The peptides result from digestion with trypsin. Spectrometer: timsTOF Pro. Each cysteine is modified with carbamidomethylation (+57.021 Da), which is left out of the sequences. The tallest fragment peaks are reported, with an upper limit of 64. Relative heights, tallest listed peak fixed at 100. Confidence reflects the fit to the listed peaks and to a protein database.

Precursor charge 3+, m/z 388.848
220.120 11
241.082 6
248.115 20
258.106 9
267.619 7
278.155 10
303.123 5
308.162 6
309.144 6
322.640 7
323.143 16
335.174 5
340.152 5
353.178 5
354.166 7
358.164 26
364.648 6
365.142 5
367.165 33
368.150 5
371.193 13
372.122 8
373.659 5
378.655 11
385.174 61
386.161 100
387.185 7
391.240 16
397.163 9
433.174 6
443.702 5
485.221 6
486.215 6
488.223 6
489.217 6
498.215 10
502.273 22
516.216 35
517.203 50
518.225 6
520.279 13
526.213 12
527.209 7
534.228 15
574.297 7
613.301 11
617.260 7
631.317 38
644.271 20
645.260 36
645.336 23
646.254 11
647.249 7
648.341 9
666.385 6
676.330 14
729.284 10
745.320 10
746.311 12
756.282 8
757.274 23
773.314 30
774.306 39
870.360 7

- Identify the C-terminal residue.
  K, that is, lysine.

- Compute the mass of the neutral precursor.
  Subtract 1.00728 from the m/z and multiply the result by 3: 1163.522 Da.

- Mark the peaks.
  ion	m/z
y2	278.155
a3	358.164
b3-H2O	368.150
QEL internal	371.193
b6-H2O++	378.655
b3	386.161
y3	391.240
y4-H2O	502.273
b4	517.203
y4	520.279
HMQE internal	526.213
HHMQ internal	534.228
y5-NH3	631.317
b5	645.260
y5	648.341
a6	746.311
b6-H2O	756.282
b6-NH3	757.274
b6	774.306
b7-NH3	870.360

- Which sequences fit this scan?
  (pyro)-QHHMQELMK
Posterior probability: 98%

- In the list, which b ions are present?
  b3, b4, b5 and b6.

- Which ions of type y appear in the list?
  y2, y3, y4 and y5.

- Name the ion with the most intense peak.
  m/z 386.161 corresponds to b3, i.e. the first 3 residues (QHH), charge 1+.